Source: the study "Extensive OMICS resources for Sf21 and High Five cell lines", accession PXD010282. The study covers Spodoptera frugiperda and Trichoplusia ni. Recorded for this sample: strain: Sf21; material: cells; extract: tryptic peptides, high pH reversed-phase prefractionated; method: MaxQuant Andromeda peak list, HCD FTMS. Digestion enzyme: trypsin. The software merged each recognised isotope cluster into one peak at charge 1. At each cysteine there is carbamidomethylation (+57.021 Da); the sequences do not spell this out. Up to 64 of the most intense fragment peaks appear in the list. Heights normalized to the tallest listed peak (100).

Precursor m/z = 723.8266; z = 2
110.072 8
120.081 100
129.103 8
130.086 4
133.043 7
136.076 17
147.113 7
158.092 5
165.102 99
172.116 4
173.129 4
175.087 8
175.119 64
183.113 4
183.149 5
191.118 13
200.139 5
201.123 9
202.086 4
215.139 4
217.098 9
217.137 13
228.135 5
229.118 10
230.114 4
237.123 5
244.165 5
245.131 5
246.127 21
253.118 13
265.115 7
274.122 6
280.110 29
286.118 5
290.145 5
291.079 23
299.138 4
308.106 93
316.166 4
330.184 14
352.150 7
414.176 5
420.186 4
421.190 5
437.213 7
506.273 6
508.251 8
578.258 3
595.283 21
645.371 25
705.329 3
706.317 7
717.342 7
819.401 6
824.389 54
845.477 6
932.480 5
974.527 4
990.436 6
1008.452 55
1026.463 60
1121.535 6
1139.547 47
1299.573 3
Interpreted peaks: {"F immonium": 120.081, "C(cam) immonium": 133.043, "y1-NH3": 158.092, "y1": 175.119, "internal TQ": 230.114, "internal CI-CO": 246.127, "internal CI": 274.122, "a2": 280.110, "y2": 290.145, "b2": 308.106, "internal IW[Oxidation]": 316.166, "y3-NH3": 420.186, "b3": 421.190, "y3": 437.213, "y4": 508.251, "y5-NH3": 578.258, "y5": 595.283, "y6-H2O": 705.329, "y6-NH3": 706.317, "y7": 824.389, "y8-H2O": 1008.452, "y8": 1026.463, "y9-H2O": 1121.535, "y9": 1139.547, "y10": 1299.573}
Assignment: FCIW[Oxidation]TQSAFDR
ID confidence: 0.90
Molecular formula: C65H91N17O19S
Calculated monoisotopic mass: 1445.6398 Da
Protein: LOW QUALITY PROTEIN: 60S ribosomal protein L4 (LOC118281114, A0A9R0F2P5)
Species: Spodoptera frugiperda
Stretches of unproven order: T5-Q6